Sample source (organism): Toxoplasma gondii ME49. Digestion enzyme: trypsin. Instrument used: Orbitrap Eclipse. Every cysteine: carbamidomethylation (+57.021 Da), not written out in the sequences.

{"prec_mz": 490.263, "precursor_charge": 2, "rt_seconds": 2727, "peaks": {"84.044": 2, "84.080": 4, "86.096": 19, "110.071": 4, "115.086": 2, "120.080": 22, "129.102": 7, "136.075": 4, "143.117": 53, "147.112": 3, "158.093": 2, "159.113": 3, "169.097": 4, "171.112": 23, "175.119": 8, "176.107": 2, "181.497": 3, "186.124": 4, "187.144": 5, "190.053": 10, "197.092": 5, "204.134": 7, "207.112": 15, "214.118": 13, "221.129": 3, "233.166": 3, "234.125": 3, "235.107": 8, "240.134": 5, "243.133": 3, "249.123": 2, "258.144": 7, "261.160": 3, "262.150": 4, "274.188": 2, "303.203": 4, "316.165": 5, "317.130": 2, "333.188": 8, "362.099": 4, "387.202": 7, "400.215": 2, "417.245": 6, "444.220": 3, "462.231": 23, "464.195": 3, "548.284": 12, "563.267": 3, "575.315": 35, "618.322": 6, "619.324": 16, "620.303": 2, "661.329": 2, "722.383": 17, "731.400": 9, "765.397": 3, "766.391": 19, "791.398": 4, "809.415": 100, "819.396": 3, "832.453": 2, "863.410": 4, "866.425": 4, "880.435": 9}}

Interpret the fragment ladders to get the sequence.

Precursor record: m/z 490.263 | charge 2+ | neutral mass 978.511 Da.

y series, reading in from the C-terminus, initial value water plus a proton (19.018):
y1 175.119: +156.101 = R
y2 262.150: +87.031 = S
y3 333.188: +71.038 = A
y4 462.231: +129.043 = E
y5 575.315: +113.084 = L/I
y6 722.383: +147.068 = F
y7 809.415: +87.032 = S
What remains between the final y ion and the whole peptide (MH+)? 170.10 = a gap consistent with A + V, or G + L/I

We read the b series from the N-terminus, starting from a proton (1.007):
b2 171.112: +170.105 = a gap consistent with A + V, or G + L/I
b3 258.144: +87.032 = S

These singly charged ions give only part of the sequence: <gap 170.105>SFLEASR. Any L could be I.

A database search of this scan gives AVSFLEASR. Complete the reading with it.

170.105 Da is AV, whose residues add up to 170.106.
Whole peptide: calculated 978.513 Da, measured 978.511.

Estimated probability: 99%
Assignments:
- 84.044: imm E-H2O
- 86.096: imm L/I
- 120.080: imm F
- 143.117: a2
- 158.093: y1-NH3
- 171.112: b2
- 175.119: y1
- 207.112: int(SF-CO)
- 233.166: int(FL-CO)
- 235.107: int(SF)
- 240.134: b3-H2O
- 243.133: int(LE)
- 258.144: b3
- 261.160: int(FL)
- 262.150: y2
- 316.165: y3-NH3
- 333.188: y3
- 387.202: b4-H2O
- 444.220: y4-H2O
- 462.231: y4
- 575.315: y5
- 722.383: y6
- 791.398: y7-H2O
- 809.415: y7